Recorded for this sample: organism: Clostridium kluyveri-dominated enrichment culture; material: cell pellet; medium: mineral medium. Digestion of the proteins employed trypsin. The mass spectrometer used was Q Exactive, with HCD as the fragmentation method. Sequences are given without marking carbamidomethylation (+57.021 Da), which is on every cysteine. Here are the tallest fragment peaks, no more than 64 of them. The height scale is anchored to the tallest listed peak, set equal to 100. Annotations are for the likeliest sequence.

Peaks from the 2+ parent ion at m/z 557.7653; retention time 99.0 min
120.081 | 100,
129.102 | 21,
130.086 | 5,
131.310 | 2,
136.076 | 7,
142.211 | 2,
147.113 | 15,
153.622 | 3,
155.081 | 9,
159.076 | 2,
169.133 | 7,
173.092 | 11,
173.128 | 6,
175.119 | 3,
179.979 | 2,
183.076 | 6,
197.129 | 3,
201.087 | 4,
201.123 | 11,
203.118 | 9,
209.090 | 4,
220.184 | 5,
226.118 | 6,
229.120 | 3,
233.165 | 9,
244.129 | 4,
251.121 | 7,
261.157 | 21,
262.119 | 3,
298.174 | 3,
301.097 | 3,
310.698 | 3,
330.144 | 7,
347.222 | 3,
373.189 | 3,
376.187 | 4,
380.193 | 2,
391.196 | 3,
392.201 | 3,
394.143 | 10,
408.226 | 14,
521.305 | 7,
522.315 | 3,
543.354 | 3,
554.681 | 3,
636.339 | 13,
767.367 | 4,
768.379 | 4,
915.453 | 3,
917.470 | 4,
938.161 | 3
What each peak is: 147.113 y1 +K, 261.157 y2 +N, 408.226 y3 +F, 521.305 y4 +I, 636.339 y5 +D, 767.367 y6 +M, 201.087 b2 +EA, 129.102 y1-H2O, 130.086 y1-NH3, 244.129 y2-NH3, 391.196 y3-NH3, 183.076 b2-H2O, 330.144 b3-H2O, 173.092 a2, 201.123 int DI-CO, 229.120 int DI, 262.119 int FN, 376.187 int DIF, 394.143 int FMD, 120.081 immonium F
Ranked matches:
#1 EAFMDIFNK - 99%
PTMs: none | Theoretical neutral mass: 1113.5165 Da | Error: -0.4 ppm | Cleavages seen: 7 of 8 | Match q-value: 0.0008 | Order taken from the database: E1-A2